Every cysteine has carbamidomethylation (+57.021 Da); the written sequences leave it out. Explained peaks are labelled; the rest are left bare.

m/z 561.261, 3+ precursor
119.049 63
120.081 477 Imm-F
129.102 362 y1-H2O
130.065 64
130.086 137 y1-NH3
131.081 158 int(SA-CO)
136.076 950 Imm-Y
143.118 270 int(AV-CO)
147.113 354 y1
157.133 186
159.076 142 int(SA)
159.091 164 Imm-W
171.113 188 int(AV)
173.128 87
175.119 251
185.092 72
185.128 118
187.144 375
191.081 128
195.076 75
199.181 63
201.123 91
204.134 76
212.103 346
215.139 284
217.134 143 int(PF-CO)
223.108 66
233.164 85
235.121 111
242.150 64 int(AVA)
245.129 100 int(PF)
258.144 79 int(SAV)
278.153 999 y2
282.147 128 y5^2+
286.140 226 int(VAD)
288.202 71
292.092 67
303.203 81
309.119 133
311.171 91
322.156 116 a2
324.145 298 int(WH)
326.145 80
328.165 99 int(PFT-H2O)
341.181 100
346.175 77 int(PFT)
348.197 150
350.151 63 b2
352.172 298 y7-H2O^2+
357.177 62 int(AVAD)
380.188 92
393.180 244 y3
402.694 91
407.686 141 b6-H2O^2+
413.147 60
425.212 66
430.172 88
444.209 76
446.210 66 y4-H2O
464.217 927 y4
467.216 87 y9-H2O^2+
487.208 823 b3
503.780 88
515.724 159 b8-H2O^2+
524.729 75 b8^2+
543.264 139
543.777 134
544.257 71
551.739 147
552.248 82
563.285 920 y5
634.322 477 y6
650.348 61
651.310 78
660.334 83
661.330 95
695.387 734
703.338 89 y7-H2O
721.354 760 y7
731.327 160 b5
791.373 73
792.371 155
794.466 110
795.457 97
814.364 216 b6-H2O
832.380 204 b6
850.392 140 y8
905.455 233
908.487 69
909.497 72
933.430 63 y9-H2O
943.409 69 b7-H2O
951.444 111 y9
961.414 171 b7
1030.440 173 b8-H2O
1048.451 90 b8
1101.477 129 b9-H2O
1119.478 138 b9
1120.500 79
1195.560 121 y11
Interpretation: YWHPFTESAVADMK [confident]
PTMs: none | Theoretical neutral mass: 1680.7606 Da | Explained intensity: 66% | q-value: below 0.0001 | Residues whose order the peaks leave open: Y1-W2, P4-F5

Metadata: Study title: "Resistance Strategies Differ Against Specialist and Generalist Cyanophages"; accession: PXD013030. The sample was digested using trypsin. Acquired on Q Exactive with HCD.